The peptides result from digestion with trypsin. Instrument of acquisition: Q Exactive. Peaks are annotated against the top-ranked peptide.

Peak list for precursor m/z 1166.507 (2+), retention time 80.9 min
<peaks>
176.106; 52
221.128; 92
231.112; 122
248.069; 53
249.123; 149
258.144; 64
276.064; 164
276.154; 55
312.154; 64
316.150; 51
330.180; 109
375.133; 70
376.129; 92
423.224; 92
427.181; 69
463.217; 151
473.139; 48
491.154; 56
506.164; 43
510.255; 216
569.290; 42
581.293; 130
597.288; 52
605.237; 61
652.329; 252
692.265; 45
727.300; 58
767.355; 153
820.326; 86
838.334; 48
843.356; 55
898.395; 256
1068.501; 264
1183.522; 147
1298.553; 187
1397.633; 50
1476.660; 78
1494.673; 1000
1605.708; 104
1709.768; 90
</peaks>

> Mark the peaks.
y2 +EK: 276.154
y3 +F: 423.224
y4 +S: 510.255
y5 +A: 581.293
y6 +A: 652.329
y7 +D: 767.355
y8 +M: 898.395
y10 +GI: 1068.501
y11 +D: 1183.522
y12 +D: 1298.553
y13 +V: 1397.633
y14 +P: 1494.673
y16 +SQ: 1709.768
b2 +FT: 249.123
b4 +VD: 463.217
b7 +C[+57.0215]SQ: 838.334
y2-H2O: 258.144
y14-H2O: 1476.660
y15-NH3: 1605.708
b2-H2O: 231.112
b3-H2O: 330.180
b5-H2O: 605.237
b6-H2O: 692.265
b7-H2O: 820.326
a2: 221.128
int C[+57.0215]S: 248.069
int DC[+57.0215]: 276.064
int PVD: 312.154
int TVD: 316.150
int VDC[+57.0215]: 375.133
int C[+57.0215]SQ: 376.129
int PVDD: 427.181
int DC[+57.0215]SQ: 491.154
int PVDDGI: 597.288

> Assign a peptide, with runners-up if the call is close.
FTVDC[+57.0215]SQPVDDGIMDAASFEK (confident)

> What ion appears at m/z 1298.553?
For m/z 1298.553, the assignment is y12: the last 12 residues (DDGIMDAASFEK), charge 1+.

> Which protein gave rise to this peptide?
Large ribosomal subunit protein eL22 (PANT1444_LOCUS1430, A0A7S0E0Z6), residues 18 to 38.

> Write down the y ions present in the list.
y2, y3, y4, y5, y6, y7, y8, y10, y11, y12, y13, y14 and y16.